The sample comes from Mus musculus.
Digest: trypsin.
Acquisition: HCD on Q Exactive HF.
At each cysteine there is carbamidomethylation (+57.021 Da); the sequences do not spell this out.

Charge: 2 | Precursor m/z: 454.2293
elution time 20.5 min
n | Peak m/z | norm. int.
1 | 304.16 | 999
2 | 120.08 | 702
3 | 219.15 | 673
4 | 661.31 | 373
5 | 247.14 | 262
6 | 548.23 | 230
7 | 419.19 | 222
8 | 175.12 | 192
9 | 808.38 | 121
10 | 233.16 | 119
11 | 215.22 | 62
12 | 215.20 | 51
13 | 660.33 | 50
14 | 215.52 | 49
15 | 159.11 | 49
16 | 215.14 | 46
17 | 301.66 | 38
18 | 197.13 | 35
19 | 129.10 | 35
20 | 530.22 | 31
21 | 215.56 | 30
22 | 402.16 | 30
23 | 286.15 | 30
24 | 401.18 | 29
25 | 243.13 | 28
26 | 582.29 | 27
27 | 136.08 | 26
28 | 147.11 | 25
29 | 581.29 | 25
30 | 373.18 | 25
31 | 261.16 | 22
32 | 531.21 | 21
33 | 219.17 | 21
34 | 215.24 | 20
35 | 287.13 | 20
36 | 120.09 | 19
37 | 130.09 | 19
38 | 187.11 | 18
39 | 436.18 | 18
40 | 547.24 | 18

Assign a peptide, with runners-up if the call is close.
VFIEN(deam)ER
Assignment confidence: very strong, 99%

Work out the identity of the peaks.
y1 175.12
y2 304.16
y3 419.19
y4 548.23
y5 661.31
y6 808.38
b2 247.14
y2-H2O 286.15
y2-NH3 287.13
y3-H2O 401.18
y3-NH3 402.16
y4-H2O 530.22
a2 219.15
IE-CO internal 215.14
FI-CO internal 233.16
IE internal 243.13
FI internal 261.16
Imm-F 120.08